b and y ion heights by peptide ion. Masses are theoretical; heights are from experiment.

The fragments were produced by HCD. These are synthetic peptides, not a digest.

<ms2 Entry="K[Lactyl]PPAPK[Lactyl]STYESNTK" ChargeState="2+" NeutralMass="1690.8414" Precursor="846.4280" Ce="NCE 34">
<mz_values>147.113 248.160 298.176 362.203 395.229 449.235 466.266 563.319 578.278 613.799 649.317 697.844 741.341 746.370 763.435 842.389 929.421 1129.537 1226.590 1297.627 1394.680 1491.733</mz_values>
<intensity_values>61 82 319 55 249 154 295 54 66 438 92 129 62 999 24 67 220 78 801 125 697 49</intensity_values>
<ann>"y1" "y2" "b2" "y3" "b3" "y4" "b4" "b5" "y5" "y10++" "y11++" "y12++" "y6" "y13++" "b6" "y7" "y8" "y9" "y10" "y11" "y12" "y13"</ann>
</ms2>

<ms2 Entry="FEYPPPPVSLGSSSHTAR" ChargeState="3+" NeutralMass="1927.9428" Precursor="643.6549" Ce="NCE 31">
<mz_values>175.119 242.635 277.118 347.204 401.694 440.182 458.236 484.263 501.752 537.234 551.286 571.295 599.812 634.287 648.339 658.327 696.865 731.340 745.392 802.380 826.923 891.444 1101.565 1198.617 1295.670 1392.723</mz_values>
<intensity_values>176 67 957 51 7 49 117 28 28 26 29 98 60 102 999 64 962 51 727 210 48 16 66 125 173 29</intensity_values>
<ann>"y1" "y4++" "b2" "y3" "y8++" "b3" "y9++" "y4" "y10++" "b4" "y11++" "y5" "y12++" "b5" "y13++" "y6" "y14++" "b6" "y15++" "y8" "y16++" "y17++" "y11" "y12" "y13" "y14"</ann>
</ms2>

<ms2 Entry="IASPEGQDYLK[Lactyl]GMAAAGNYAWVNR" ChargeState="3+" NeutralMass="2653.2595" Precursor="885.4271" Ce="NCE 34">
<mz_values>175.119 185.128 272.160 289.162 369.213 388.230 574.310 637.817 645.347 666.328 683.336 808.410 838.403 922.453 961.426 979.474 1050.502 1050.512 1074.510 1121.549 1192.586 1331.648 1380.648</mz_values>
<intensity_values>540 184 120 176 54 258 323 70 350 173 338 247 97 274 194 999 611 611 181 696 364 185 276</intensity_values>
<ann>"y1" "b2" "b3" "y2" "b4" "y3" "y4" "b11++" "y5" "b12++" "b7" "y6" "b16++" "y7" "b9" "y8" "y18++" "y9" "b10" "y10" "y11" "b12" "y13"</ann>
</ms2>

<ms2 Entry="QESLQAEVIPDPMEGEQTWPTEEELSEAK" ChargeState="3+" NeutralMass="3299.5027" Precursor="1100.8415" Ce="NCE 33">
<mz_values>147.113 218.150 258.108 434.225 458.225 547.309 566.772 676.351 786.363 805.394 885.431 998.515 1132.537 1318.616 1419.664</mz_values>
<intensity_values>202 151 127 194 113 140 115 123 107 112 104 107 999 284 136</intensity_values>
<ann>"y1" "y2" "b2" "y4" "b4" "y5" "y10++" "y6" "b7" "y7" "b8" "b9" "y10" "y11" "y12"</ann>
</ms2>

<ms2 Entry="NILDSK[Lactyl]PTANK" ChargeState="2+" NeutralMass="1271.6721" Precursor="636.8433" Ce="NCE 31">
<mz_values>147.113 228.134 261.156 332.193 341.218 365.708 409.224 433.241 456.245 466.738 471.251 523.280 530.293 543.277 579.822 730.409 743.393 817.441 932.468 1045.552</mz_values>
<intensity_values>89 937 157 83 216 5 49 58 42 16 6 52 999 33 1 118 6 311 631 925</intensity_values>
<ann>"y1" "b2" "y2" "y3" "b3" "y6++" "y7++" "y4" "b4" "y8++" "b8++" "y9++" "y5" "b5" "y10++" "y6" "b6" "y7" "y8" "y9"</ann>
</ms2>

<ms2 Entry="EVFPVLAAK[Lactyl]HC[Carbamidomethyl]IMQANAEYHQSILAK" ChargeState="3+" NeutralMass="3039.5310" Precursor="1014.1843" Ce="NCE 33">
<mz_values>147.113 218.150 229.118 331.234 376.187 444.318 531.350 659.409 796.468 959.531 1007.485 1088.573 1159.611 1273.654 1344.691 1472.749 1603.790</mz_values>
<intensity_values>335 211 999 241 111 93 231 133 288 268 120 227 180 250 298 115 129</intensity_values>
<ann>"y1" "y2" "b2" "y3" "b3" "y4" "y5" "y6" "y7" "y8" "y17++" "y9" "y10" "y11" "y12" "y13" "y14"</ann>
</ms2>

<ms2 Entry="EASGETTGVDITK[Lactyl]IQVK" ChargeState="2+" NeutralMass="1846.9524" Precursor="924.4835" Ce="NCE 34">
<mz_values>147.113 288.119 374.240 487.324 687.440 788.488 1016.599 1172.688 1273.736 1374.784</mz_values>
<intensity_values>321 275 591 549 253 514 999 871 632 432</intensity_values>
<ann>"y1" "b3" "y3" "y4" "y5" "y6" "y8" "y10" "y11" "y12"</ann>
</ms2>

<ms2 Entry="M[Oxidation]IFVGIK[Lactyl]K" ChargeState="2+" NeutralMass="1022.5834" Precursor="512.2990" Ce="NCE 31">
<mz_values>147.113 261.127 308.705 347.229 408.195 460.313 507.264 517.334 564.285 616.403 677.369 763.471 876.555</mz_values>
<intensity_values>480 556 6 569 303 121 37 707 26 487 14 999 104</intensity_values>
<ann>"y1" "b2" "y5++" "y2" "b3" "y3" "b4" "y4" "b5" "y5" "b6" "y6" "y7"</ann>
</ms2>

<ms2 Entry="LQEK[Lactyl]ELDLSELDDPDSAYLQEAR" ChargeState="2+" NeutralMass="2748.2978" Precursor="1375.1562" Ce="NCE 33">
<mz_values>175.119 242.150 246.156 503.257 571.309 616.341 700.351 779.405 937.474 1149.553 1264.580 1379.607 1492.691 1708.766 1821.850</mz_values>
<intensity_values>126 209 169 172 167 117 139 117 464 999 139 116 154 197 113</intensity_values>
<ann>"y1" "b2" "y2" "y4" "b4" "y5" "b5" "y6" "y8" "y10" "y11" "y12" "y13" "y15" "y16"</ann>
</ms2>

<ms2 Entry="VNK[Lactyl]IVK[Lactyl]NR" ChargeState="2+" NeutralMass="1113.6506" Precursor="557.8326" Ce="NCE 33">
<mz_values>175.119 214.119 289.162 294.677 351.219 414.235 451.277 489.278 508.298 527.319 588.346 626.387 701.430 901.547 1015.589</mz_values>
<intensity_values>89 121 113 11 5 519 80 389 43 41 999 8 904 528 123</intensity_values>
<ann>"y1" "b2" "y2" "y4++" "y5++" "b3" "y6++" "y3" "y7++" "b4" "y4" "b5" "y5" "y6" "y7"</ann>
</ms2>